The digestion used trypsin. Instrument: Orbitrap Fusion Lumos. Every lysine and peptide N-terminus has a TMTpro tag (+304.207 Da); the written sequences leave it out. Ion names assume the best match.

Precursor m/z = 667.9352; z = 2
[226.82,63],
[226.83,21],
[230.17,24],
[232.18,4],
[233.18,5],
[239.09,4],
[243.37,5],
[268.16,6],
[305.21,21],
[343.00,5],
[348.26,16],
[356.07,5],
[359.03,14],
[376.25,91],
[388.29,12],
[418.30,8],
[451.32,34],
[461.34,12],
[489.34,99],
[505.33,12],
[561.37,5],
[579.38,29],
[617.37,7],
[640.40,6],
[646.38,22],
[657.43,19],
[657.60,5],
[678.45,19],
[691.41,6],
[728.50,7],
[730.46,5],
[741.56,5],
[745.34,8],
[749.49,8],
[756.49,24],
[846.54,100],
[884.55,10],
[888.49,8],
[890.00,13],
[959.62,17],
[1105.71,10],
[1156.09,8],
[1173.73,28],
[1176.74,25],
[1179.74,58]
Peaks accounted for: {"451.32": "y1", "579.38": "y2", "678.45": "y3", "749.49": "y4", "846.54": "y5", "959.62": "y6", "376.25": "b1", "489.34": "b2", "657.43": "b4", "756.49": "b5", "884.55": "b6", "561.37": "y2-H2O", "348.26": "a1", "461.34": "a2", "728.50": "a5", "268.16": "PAV internal", "305.21": "cleaved tag"}
Call: ALPAVQK
Posterior probability: 99%
Runners-up: none
Precursor error: -1.5 ppm | Bonds covered: 6 of 6 | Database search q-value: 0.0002